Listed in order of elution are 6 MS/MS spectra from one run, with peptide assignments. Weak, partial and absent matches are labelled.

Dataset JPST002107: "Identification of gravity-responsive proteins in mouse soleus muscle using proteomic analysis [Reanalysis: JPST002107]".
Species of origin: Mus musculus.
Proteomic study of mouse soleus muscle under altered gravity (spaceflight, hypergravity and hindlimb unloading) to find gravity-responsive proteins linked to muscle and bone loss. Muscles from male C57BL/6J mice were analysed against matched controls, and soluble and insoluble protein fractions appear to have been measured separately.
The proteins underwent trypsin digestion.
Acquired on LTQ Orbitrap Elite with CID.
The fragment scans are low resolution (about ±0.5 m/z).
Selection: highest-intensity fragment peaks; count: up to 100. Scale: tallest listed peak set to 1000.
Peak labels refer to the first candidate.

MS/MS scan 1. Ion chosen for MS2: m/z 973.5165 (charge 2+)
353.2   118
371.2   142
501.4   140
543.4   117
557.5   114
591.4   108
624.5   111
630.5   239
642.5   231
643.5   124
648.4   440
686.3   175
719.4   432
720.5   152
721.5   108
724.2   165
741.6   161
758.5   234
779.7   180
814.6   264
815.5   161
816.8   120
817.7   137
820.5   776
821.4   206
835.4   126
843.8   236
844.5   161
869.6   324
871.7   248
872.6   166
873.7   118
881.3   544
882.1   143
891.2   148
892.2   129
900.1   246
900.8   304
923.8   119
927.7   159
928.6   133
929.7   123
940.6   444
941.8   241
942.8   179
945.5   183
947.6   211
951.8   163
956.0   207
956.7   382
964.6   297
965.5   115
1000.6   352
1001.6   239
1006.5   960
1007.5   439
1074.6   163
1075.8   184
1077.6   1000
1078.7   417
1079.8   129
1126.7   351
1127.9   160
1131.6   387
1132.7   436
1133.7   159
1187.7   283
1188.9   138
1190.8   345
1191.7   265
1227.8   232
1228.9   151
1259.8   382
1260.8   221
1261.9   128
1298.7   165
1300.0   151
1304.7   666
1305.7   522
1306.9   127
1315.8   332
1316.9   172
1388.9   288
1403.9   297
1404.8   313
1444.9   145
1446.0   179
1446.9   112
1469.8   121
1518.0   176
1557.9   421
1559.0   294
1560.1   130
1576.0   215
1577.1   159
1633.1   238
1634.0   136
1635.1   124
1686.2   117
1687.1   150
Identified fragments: 501.4 [y4], 630.5 [y5], 686.3 [b6], 758.5 [y6], 814.6 [b7], 815.5 [b7 isotope], 881.3 [y14^2], 945.5 [b8], 1000.6 [y8], 1001.6 [y8 isotope], 1074.6 [b9], 1131.6 [y9], 1187.7 [b10], 1188.9 [b10 isotope], 1259.8 [y10], 1260.8 [y10 isotope], 1298.7 [b11-NH3], 1315.8 [b11], 1316.9 [b11 isotope], 1388.9 [y11], 1518.0 [y12], 1557.9 [b13], 1559.0 [b13 isotope]
Shortlist: {"ALKDEEKMELQEIQLK isolated at M+1": "90%"}
Share of listed intensity explained: 25%
Measured neutral mass: 1945.018 Da (M+1 peak)

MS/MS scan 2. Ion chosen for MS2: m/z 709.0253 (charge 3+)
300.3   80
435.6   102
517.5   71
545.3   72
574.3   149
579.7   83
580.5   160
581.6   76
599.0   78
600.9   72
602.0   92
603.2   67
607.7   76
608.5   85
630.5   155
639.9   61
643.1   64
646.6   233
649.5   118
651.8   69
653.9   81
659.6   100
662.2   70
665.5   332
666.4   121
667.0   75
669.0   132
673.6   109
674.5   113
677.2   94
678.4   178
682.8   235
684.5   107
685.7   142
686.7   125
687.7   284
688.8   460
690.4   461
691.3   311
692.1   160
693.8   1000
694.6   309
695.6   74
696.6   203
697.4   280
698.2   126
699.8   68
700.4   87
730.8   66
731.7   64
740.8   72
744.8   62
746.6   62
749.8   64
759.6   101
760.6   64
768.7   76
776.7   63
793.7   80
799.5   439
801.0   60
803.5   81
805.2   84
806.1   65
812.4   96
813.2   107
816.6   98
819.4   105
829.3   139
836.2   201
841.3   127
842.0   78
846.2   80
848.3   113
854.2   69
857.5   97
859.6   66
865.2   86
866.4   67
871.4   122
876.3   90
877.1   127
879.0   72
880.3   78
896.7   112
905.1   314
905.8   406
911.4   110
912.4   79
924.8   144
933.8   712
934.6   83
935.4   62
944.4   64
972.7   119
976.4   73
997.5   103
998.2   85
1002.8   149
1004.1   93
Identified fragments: no ion series assigned
Shortlist: unidentified
Measured neutral mass: 2124.054 Da

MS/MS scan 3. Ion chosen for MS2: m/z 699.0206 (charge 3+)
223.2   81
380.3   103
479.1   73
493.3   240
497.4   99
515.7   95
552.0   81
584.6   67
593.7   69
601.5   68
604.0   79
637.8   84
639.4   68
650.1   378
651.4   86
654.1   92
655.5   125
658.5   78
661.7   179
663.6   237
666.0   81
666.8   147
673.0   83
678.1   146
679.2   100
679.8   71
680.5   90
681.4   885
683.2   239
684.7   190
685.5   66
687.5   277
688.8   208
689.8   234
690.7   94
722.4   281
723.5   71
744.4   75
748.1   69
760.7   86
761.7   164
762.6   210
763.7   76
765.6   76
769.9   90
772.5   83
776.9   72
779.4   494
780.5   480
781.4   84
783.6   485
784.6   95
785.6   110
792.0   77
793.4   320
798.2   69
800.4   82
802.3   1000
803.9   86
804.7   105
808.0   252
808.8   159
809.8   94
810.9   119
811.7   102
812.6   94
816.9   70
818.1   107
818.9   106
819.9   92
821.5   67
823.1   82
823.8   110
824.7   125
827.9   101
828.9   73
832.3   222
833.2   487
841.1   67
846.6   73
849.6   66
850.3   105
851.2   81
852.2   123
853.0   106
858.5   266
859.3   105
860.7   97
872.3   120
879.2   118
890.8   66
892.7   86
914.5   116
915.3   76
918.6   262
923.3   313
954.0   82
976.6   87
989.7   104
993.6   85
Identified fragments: 223.2 [a2], 380.3 [b3], 479.1 [y3], 493.3 [b4], 552.0 [b10^2], 650.1 [b12-H2O^2], 722.4 [y5], 723.5 [y5 isotope], 779.4 [y6], 802.3 [y14^2], 849.6 [y15-H2O^2], 858.5 [y15^2], 923.3 [y16^2], 993.6 [y8]
Shortlist: {"SYELPDGQVITIGNER(cit)FR": "85%"}
Share of listed intensity explained: 23%
Measured neutral mass: 2094.040 Da

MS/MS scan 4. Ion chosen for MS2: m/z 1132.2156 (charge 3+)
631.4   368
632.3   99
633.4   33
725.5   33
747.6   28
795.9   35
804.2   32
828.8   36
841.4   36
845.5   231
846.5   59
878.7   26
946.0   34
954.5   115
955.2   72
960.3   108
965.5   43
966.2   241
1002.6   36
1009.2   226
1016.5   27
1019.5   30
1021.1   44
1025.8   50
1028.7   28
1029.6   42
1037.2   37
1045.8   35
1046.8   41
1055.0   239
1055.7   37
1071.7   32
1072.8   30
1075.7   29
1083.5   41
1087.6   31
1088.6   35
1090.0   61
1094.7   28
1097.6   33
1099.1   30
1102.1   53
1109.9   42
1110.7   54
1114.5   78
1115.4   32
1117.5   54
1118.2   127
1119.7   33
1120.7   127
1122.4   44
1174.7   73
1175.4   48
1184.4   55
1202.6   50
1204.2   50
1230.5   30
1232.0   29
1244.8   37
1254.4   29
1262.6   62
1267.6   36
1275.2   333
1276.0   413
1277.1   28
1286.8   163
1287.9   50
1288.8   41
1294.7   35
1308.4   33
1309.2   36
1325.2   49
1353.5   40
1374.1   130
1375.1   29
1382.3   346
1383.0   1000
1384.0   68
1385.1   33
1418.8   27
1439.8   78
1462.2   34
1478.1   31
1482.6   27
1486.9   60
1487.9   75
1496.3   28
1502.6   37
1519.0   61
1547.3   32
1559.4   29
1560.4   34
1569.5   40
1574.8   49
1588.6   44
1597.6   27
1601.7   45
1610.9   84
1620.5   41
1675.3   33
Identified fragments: 631.4 [y6 or b5], 845.5 [y8], 846.5 [y8 isotope], 960.3 [y9 or b24^3], 966.2 [y25^3], 1009.2 [y26^3], 1028.7 [b8], 1055.0 [y19^2], 1088.6 [y10], 1276.0 [b21^2], 1286.8 [b10], 1287.9 [b10 isotope], 1382.3 [y24^2 or b23^2], 1486.9 [b12], 1610.9 [b28^2]
Shortlist: {"LQEEMLQREEAESTLQ(deam)SFRQDVDNASLAR": "50%", "LQEEMLQREEAESTLQSFRQ(deam)DVDNASLAR": "25%", "LQEEMLQREEAESTLQSFRQDVDN(deam)ASLAR": "15%"}
Measured neutral mass: 3393.625 Da

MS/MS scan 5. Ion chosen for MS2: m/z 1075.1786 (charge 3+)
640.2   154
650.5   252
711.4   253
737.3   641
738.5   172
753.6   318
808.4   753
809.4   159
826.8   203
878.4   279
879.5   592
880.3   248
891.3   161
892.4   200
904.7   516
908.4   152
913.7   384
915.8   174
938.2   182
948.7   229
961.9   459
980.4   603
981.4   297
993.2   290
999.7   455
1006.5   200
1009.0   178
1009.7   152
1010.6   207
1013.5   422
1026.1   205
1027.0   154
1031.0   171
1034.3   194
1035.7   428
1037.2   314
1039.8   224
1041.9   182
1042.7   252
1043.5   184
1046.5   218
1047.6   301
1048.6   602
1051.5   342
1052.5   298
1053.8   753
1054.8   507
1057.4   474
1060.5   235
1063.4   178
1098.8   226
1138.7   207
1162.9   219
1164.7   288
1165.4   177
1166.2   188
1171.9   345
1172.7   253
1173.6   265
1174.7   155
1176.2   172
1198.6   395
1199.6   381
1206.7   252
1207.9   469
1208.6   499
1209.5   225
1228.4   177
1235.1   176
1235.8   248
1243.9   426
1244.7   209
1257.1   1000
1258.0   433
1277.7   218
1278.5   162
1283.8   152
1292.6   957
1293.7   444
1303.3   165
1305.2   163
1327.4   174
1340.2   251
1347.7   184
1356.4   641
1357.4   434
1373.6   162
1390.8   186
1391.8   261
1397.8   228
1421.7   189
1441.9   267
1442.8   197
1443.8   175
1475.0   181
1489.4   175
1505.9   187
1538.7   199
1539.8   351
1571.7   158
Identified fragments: 737.3 [y7], 738.5 [y7 isotope], 808.4 [y8], 809.4 [y8 isotope], 879.5 [y9], 880.3 [y9 isotope], 980.4 [y10], 981.4 [y10 isotope], 1009.0 [y19^2], 1013.5 [b16^2], 1051.5 [y11], 1198.6 [y12], 1208.6 [b20^2], 1475.0 [b26^2]
Shortlist: {"DIK(cm)EKLC(cam)YVALDFENEM(ox)ATAASSSSLEK": "20%", "DIKEK(cm)LC(cam)YVALDFENEM(ox)ATAASSSSLEK": "15%"}
Measured neutral mass: 3222.514 Da

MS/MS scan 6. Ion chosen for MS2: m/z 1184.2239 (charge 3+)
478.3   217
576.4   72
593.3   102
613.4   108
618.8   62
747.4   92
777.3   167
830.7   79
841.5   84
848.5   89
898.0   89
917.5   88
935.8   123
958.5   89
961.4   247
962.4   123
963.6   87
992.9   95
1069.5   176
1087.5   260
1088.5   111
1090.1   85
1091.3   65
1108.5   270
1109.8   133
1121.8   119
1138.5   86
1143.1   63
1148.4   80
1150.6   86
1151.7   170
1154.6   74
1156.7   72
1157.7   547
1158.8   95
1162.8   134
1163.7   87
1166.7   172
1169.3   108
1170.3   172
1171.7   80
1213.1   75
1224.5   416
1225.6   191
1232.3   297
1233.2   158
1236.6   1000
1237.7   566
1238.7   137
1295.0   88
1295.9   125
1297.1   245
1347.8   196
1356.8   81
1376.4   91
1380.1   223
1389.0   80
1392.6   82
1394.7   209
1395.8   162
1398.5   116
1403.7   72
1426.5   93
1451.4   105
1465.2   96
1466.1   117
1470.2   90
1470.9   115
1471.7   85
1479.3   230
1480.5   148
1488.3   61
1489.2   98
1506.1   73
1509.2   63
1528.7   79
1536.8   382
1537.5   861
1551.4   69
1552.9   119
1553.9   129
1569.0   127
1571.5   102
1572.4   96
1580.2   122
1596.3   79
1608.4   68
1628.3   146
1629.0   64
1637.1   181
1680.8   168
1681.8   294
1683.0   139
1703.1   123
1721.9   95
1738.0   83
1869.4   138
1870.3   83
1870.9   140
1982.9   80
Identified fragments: 478.3 [y4], 935.8 [b15^2], 1069.5 [y9-NH3], 1224.5 [b21-H2O^2 or b21-NH3^2], 1295.0 [y23^2], 1466.1 [y26^2], 1537.5 [b26^2], 1628.3 [b28-H2O^2], 1637.1 [b28^2], 1680.8 [y15 or y29^2], 1703.1 [b29^2], 1721.9 [b14-H2O], 1870.9 [b15], 1982.9 [b16-NH3]
Shortlist: {"(carb)-FRC(cam)P(ox)ETLFQPSFIGMESAGIHETTYNSIMK": "40%"}
Measured neutral mass: 3549.650 Da